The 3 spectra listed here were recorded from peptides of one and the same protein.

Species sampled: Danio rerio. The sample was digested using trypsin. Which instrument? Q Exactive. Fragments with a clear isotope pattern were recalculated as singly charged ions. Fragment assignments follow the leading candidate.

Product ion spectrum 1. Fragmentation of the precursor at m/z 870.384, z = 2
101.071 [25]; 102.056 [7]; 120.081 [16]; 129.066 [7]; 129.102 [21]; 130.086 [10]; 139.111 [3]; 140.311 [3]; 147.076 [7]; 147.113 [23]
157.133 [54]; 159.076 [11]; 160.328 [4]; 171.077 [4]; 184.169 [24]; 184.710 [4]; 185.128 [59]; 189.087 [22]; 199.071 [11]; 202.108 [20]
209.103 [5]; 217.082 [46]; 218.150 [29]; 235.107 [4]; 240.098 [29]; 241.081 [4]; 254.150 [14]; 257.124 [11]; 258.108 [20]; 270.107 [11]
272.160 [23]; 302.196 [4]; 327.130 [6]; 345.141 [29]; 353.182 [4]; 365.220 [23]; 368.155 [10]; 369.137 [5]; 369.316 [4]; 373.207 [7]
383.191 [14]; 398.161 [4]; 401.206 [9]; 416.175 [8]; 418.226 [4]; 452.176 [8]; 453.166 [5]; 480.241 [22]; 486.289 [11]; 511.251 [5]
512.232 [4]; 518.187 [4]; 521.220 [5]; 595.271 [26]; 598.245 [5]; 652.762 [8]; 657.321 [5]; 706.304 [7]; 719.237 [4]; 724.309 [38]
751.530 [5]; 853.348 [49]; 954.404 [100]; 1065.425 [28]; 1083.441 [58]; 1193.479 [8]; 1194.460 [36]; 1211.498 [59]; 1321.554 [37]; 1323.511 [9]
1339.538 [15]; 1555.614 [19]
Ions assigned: imm Q at 101.071 | imm E at 102.056 | imm F at 120.081 | y1-H2O at 129.102 | y1-NH3 at 130.086 | y1 at 147.113 | a2 at 157.133 | internal AS at 159.076 | b2 at 185.128 | internal SE-CO at 189.087 | internal SE-H2O at 199.071 | internal SE at 217.082 | y2 at 218.150 | internal EQ-H2O at 240.098 | b3-H2O at 254.150 | internal QQ at 257.124 | internal EQ at 258.108 | b3 at 272.160 | internal SEQ-H2O at 327.130 | internal SEQ at 345.141 | y3 at 365.220 | a4 at 373.207 | b4-H2O at 383.191 | b4 at 401.206 | internal ASEQ at 416.175 | y4 at 480.241 | b5-H2O at 511.251 | b5-NH3 at 512.232 | y5 at 595.271 | b6 at 657.321 | y6-H2O at 706.304 | y6 at 724.309 | y7 at 853.348 | y8 at 954.404 | y9-H2O at 1065.425 | y9 at 1083.441 | y10-H2O at 1193.479 | y10-NH3 at 1194.460 | y10 at 1211.498 | y11-H2O at 1321.554 | y11 at 1339.538 | y13 at 1555.614
Assignment: LASEQQETEEDDFAK (99%)

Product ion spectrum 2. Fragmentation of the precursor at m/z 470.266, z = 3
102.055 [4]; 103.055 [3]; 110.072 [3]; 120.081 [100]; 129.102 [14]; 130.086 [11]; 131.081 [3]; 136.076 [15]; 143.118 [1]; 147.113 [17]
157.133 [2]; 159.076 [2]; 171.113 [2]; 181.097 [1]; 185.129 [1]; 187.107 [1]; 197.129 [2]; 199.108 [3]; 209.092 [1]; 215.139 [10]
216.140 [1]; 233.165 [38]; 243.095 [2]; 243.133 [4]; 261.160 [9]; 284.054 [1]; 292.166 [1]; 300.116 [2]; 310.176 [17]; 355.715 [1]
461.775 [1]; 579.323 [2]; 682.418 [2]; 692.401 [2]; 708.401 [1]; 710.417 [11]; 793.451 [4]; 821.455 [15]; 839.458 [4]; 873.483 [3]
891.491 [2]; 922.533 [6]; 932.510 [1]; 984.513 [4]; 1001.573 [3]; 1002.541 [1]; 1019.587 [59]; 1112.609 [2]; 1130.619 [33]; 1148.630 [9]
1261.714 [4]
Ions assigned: imm E at 102.055 | imm F at 120.081 | y1-H2O at 129.102 | y1-NH3 at 130.086 | imm Y at 136.076 | y1 at 147.113 | internal PT-CO at 171.113 | internal PT-H2O at 181.097 | internal TL-H2O at 197.129 | internal PT at 199.108 | internal TL at 215.139 | a2 at 233.165 | internal LE at 243.133 | b2 at 261.160 | y2-H2O at 292.166 | y2 at 310.176 | y7^2+ at 461.775 | y5 at 708.401 | internal PTLRLE at 710.417 | y7 at 922.533 | y8-H2O at 1001.573 | y8 at 1019.587 | y9-H2O at 1130.619 | y9 at 1148.630 | y10 at 1261.714
Assignment: FLEPTLRLEYK (99%)

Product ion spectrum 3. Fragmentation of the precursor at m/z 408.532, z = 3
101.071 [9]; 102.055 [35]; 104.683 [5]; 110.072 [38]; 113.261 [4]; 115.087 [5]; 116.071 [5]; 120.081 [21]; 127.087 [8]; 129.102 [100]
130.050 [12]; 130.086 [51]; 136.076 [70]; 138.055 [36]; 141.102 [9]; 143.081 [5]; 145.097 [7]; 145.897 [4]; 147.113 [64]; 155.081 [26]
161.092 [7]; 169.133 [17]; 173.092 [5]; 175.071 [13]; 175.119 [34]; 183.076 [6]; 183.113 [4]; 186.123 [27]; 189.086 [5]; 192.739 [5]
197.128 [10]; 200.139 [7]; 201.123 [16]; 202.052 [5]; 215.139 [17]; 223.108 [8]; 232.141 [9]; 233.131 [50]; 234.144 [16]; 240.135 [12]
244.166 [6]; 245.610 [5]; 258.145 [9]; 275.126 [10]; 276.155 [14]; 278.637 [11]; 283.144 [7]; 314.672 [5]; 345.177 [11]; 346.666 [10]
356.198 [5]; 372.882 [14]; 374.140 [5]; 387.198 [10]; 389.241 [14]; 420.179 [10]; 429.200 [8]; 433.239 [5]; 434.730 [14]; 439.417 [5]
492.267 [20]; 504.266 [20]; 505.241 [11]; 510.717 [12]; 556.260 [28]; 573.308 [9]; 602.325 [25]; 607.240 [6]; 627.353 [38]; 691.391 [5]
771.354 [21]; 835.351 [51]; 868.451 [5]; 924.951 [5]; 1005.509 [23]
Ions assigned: imm E at 102.055 | imm H at 110.072 | y1-H2O at 129.102 | y1-NH3 at 130.086 | y1 at 147.113 | b2-CH4SO at 155.081 | y2-H2O at 258.145 | y2 at 276.155 | precursor-CH4SO^3+ at 387.198 | y3 at 389.241 | b4-CH4SO at 429.200 | y7^2+ at 434.730 | y4 at 504.266 | b5 at 607.240 | b7-CH4SO at 771.354 | b7 at 835.351 | y7 at 868.451 | y8 at 1005.509
Assignment: AM(ox)HHNIDLEK (99%)

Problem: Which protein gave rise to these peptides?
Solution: Aspartate--tRNA ligase, cytoplasmic (dars1, A0AUR8).

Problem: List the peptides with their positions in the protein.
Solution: LASEQQETEEDDFAK (42-56), FLEPTLRLEYK (369-379), AMHHNIDLEK (472-481).

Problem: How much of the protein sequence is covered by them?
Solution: 36 of the 531 residues, or 7%.